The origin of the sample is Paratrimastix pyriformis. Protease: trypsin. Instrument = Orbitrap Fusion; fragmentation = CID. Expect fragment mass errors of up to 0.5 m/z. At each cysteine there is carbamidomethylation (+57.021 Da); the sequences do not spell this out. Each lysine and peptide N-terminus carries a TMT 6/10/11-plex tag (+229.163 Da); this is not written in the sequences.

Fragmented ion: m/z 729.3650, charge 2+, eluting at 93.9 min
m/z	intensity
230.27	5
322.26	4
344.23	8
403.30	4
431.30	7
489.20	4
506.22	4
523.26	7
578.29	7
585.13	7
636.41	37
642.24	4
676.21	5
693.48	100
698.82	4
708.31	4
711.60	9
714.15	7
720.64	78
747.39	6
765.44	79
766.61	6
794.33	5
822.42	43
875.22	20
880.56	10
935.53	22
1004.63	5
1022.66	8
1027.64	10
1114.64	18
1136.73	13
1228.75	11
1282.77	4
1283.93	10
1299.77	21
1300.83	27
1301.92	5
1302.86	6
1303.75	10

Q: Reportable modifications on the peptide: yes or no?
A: Nope.

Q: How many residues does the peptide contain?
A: A total of 10 residues.

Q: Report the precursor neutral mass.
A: Neutral mass = 2 × (m/z − 1.00728) = 1456.715 Da.

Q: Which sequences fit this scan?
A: NSFDEISNFR (confidence 99%)

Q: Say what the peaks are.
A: 322.26 (y_2+); 344.23 (b_1+); 403.30 (a_2+); 431.30 (b_2+); 506.22 (y_4-NH3+); 523.26 (y_4+); 578.29 (b_3+); 636.41 (y_5+); 676.21 (b_4-NH3+); 693.48 (b_4+); 720.64 (parent-H2O++); 747.39 (y_6-H2O+); 765.44 (y_6+); 766.61 (y_6+ M+1); 822.42 (b_5+); 880.56 (y_7+); 935.53 (b_6+); 1004.63 (b_7-H2O+); 1022.66 (b_7+); 1027.64 (y_8+); 1114.64 (y_9+); 1136.73 (b_8+); 1283.93 (b_9+)

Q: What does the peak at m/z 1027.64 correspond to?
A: Peak m/z 1027.64 -> y_8+: the last 8 residues (FDEISNFR), charge 1+.

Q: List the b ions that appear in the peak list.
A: b1, b2, b3, b4, b5, b6, b7, b8 and b9.

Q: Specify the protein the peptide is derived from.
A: transketolase (PAPYR_458, A0ABQ8UYJ8), residues 58 to 67.